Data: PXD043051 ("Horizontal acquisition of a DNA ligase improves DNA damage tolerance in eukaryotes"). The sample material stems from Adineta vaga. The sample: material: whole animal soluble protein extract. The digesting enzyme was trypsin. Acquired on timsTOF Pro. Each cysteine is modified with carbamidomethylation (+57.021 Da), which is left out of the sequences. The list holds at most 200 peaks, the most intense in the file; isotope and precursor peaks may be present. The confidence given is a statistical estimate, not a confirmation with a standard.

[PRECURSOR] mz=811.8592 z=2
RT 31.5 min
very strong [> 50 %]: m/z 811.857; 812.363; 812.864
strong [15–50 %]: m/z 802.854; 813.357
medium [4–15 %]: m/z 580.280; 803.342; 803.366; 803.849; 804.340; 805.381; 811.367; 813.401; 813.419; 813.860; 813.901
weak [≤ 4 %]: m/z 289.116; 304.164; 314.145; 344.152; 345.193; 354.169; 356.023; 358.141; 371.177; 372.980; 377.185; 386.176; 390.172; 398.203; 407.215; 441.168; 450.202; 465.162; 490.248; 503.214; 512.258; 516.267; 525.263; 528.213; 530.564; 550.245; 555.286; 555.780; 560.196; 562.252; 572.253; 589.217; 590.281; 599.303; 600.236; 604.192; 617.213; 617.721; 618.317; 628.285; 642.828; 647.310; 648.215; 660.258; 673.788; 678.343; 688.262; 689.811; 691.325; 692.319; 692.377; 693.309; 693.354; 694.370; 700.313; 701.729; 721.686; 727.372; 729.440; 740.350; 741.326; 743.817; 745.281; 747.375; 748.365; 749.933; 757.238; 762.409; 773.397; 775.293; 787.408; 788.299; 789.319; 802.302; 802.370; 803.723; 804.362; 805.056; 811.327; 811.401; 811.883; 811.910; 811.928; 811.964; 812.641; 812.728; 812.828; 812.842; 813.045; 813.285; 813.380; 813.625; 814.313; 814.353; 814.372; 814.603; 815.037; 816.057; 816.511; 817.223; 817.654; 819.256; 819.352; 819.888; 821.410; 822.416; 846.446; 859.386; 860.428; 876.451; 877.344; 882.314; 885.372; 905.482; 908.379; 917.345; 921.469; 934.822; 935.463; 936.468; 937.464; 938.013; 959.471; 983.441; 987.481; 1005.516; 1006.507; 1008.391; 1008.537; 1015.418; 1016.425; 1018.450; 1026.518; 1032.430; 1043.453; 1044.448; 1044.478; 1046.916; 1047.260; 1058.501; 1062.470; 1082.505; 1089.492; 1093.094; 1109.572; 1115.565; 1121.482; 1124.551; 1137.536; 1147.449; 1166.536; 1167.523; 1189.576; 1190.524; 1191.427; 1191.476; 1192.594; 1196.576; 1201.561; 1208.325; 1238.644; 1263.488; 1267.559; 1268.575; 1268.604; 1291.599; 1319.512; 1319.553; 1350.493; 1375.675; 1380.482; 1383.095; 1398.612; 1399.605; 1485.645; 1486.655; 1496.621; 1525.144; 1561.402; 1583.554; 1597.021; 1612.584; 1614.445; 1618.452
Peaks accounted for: y2 +ER (304.164), y4 +FE (580.280), y5 +I (693.354), y6 +Q (821.410), y7 +N (935.463), y8 +A (1006.507), y9 +C (1166.536), y10 +T (1267.559), y11 +M (1398.612), y12 +S (1485.645), b5 (617.213), b6 +A (688.262), b7 +N (802.302), b9 +QI (1043.453), b10 +F (1190.524), b11 +E (1319.553), y4-18 (562.252), a6 (660.258), parent-18^2+ (802.854), parent-17^2+ (803.342), parent^2+ (811.857), int ANQ (314.145), parent-17^2+ iso1 (803.849), y6 iso1 (822.416), y7 iso1 (936.468), y7 iso2 (937.464), b9 iso1 (1044.448), y11 iso1 (1399.605), y12 iso1 (1486.655)
Call: HSMTCANQIFEER
Estimated probability: 99%
Could also be: none close
PTMs: only the fixed ones; Calculated monoisotopic mass: 1621.6977 Da; Mass error: +3.8 ppm; Backbone bonds with an ion: 11 of 12; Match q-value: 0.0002; Measured neutral mass: 1621.704 Da; Order taken from the database: E12-R13